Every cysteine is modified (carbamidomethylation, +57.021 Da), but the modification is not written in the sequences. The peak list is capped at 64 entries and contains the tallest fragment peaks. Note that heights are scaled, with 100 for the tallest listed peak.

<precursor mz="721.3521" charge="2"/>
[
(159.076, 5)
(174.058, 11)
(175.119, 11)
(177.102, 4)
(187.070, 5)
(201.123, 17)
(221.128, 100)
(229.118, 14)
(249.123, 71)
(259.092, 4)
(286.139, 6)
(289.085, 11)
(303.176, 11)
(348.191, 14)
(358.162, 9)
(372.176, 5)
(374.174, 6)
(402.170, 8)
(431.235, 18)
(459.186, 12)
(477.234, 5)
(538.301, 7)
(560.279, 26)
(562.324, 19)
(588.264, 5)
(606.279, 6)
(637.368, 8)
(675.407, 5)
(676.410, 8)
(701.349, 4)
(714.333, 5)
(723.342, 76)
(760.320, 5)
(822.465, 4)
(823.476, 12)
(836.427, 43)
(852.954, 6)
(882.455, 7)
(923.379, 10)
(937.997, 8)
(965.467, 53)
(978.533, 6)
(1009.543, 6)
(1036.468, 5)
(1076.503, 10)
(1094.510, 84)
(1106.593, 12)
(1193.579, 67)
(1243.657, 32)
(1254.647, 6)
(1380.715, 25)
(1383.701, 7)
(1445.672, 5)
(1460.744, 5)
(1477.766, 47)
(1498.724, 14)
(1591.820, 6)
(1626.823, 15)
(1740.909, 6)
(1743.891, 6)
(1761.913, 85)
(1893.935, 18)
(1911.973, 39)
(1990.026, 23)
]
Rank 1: TFVEELYEQGAR [99%]
Precursor mass error: +0.8 ppm
Share of listed intensity explained: 55%
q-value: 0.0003
Observed mass: 1440.690 Da
Assigned peaks:
175.12,y1
303.18,y3
431.24,y4
560.28,y5
723.34,y6
836.43,y7
965.47,y8
1094.51,y9
1193.58,y10
249.12,b2
348.19,b3
477.23,b4
606.28,b5
1076.50,y9-H2O
588.26,b5-H2O
701.35,b6-H2O
221.13,a2
201.12,internal-VE-CO
229.12,internal-VE
259.09,internal-EE
358.16,internal-VEE
372.18,internal-EEL

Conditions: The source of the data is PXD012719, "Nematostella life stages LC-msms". Species of origin: Nematostella vectensis. Digest: trypsin. Measured on Q Exactive. Fragment m/z values are singly charged equivalents where a charge could be assigned, and as recorded otherwise.